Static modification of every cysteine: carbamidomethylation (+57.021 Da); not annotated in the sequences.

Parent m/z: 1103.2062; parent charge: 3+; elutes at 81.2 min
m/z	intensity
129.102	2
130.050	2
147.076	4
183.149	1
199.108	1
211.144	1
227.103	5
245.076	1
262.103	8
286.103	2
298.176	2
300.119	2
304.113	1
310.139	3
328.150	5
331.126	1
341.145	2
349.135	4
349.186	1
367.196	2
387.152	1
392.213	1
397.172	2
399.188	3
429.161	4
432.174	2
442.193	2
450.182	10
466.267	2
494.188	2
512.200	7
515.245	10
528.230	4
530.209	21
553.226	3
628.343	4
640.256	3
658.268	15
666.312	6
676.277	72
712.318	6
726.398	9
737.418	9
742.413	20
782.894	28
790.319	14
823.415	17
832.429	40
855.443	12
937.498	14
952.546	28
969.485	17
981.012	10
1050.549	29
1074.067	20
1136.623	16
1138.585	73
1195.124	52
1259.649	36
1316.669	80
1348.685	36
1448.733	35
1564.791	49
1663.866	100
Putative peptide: KSPSDVKPLPSPDTDVPLSSVEIENPETSDQ
ID confidence: very high
Chemical formula: C141H227N35O56
Calculated monoisotopic mass: 3306.5991 Da
Precursor mass error: -0.7 ppm
Share of listed intensity explained: 69%
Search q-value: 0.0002
Protein match: Glycophorin-A (GYPA, P02724)
Location: 120-150
Precursor neutral mass: 3306.597 Da
Identified fragments: y1-NH3 = 130.050, y1 = 147.076, int PL-CO = 183.149, b2-NH3 = 199.108, int PL = 211.144, int PE = 227.103, y2-NH3 = 245.076, y2 = 262.103, int TSD-H2O = 286.103, int LPS = 298.176, int PSD = 300.119, int TSD = 304.113, int PET-H2O = 310.139, int PET = 328.150, y3-H2O = 331.126, int ENP = 341.145, y3 = 349.135, int SPSD = 387.152, int PSPD = 397.172, int PSDV = 399.188, int PDTD = 429.161, y4-H2O = 432.174, int NPET = 442.193, y4 = 450.182, b5 = 515.245, int PDTDV = 528.230, int PETSD = 530.209, y6-H2O = 658.268, y6 = 676.277, b7 = 742.413, b15++ = 782.894, y7 = 790.319, b16++ = 832.429, b18++ = 937.498, b9 = 952.546, b19++ = 981.012, b21++ = 1074.067, b11 = 1136.623, b22++ = 1138.585, b23++ = 1195.124, b24++ = 1259.649, b25++ = 1316.669, b15 = 1564.791

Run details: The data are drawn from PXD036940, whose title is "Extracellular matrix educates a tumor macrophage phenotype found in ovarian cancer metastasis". The sample derives from Homo sapiens. Recorded for this sample: clinical group: ovarian cancer metastasis; extract: ECM enrichment, urea solubilization, trypsin digest. Proteins were proteolysed with trypsin. Note that the instrument was Q Exactive.